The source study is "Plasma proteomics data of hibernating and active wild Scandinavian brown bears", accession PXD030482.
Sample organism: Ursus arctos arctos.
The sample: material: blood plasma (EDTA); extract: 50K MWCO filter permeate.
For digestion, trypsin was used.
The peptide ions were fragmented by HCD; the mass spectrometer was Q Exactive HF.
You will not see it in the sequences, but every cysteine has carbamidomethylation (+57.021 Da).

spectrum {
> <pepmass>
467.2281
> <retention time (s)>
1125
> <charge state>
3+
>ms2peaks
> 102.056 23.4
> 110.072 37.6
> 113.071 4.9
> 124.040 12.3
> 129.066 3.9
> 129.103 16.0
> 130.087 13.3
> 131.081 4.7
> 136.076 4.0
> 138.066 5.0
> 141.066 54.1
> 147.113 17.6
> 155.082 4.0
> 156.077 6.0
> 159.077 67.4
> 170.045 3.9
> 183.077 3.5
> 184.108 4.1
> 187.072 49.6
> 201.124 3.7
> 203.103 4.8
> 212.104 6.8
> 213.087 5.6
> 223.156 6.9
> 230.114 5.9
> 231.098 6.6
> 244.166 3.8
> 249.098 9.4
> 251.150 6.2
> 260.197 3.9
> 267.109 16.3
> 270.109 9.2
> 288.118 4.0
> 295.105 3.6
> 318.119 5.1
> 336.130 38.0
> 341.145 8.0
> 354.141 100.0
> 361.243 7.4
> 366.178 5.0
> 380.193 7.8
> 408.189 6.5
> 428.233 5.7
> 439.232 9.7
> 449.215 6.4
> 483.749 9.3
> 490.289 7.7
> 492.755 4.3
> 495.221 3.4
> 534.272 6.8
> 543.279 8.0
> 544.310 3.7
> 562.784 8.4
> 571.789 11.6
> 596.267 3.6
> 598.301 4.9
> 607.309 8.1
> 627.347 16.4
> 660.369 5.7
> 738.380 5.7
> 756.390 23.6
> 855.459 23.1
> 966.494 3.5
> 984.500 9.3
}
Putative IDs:
#1 GEAGTEVEHETLK - secure, 99%
Molecular formula: C58H94N16O24
Calculated mass: 1398.6627 Da
Observed mass: 1398.662 Da
Specificity: one end was not made by the enzyme
Residues whose order the peaks leave open: G1-E2
Annotated peaks: 147.113 is y1; 260.197 is y2; 361.243 is y3; 490.289 is y4; 627.347 is y5; 756.390 is y6; 855.459 is y7; 428.233 is y7^2; 984.500 is y8; 492.755 is y8^2; 543.279 is y9^2; 571.789 is y10^2; 607.309 is y11^2; 187.072 is b2; 129.103 is y1-18; 130.087 is y1-17; 738.380 is y6-18; 966.494 is y8-18; 483.749 is y8-18^2; 534.272 is y9-18^2; 562.784 is y10-18^2; 598.301 is y11-18^2; 159.077 is a2; 230.114 is a3; 129.066 is int AG; 203.103 is int TE-28; 213.087 is int TE-18; 231.098 is int TE; 249.098 is int EH-18; 267.109 is int EH; 270.109 is int GTE-18; 288.118 is int GTE; 366.178 is int VEH; 495.221 is int EVEH; 102.056 is imm E; 110.072 is imm H